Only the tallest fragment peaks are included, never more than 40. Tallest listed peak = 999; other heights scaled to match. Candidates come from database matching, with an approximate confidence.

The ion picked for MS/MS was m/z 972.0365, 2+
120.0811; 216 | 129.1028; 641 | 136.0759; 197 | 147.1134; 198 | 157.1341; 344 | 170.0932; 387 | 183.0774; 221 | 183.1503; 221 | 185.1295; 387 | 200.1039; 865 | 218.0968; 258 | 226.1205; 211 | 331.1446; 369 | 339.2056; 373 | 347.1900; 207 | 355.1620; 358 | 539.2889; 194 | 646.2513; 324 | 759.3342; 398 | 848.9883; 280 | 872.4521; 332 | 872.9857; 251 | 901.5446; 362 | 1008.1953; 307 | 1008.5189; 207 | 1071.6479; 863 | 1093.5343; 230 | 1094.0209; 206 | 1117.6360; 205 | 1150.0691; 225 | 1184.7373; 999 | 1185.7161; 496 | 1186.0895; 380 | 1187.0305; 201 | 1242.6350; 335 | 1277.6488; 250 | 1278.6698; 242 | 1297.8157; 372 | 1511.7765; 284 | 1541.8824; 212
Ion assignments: y1-H2O 129.1028; y1 147.1134; b2-NH3 183.0774; b2 200.1039; b3 331.1446; y3 347.1900; b6 646.2513; b7 759.3342; y8 901.5446; y10 1071.6479; y11 1184.7373; y12 1297.8157; y14 1541.8824
Proposed peptides:
#1 AQMADEIIVAAEKLLAEK (confident, 99%)
PTMs: none | Molecular formula: C85H147N21O28S | Theoretical neutral mass: 1942.0445 Da | Mass error: +7.2 ppm | Intensity explained: 44% | Cleavages seen: 9 of 17 | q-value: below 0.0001 | Source protein: ATP synthase subunit b (atpF, Q72E00) | Location: 139-156 | Organism: Nitratidesulfovibrio vulgaris | Measured neutral mass: 1942.058 Da | Order taken from the database: A1-Q2, D5-E6, V9-A10, A11-L15, A16-E17

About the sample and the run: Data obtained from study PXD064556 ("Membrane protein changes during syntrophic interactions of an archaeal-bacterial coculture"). Species in the dataset: Nitratidesulfovibrio vulgaris str. Hildenborough and Methanococcus maripaludis S2. Experimental condition: material: whole cells; medium: CCMA medium, anaerobic, 37 °C; time: stationary phase. Digested with trypsin. MS/MS on Orbitrap Exploris 480, fragmentation by HCD.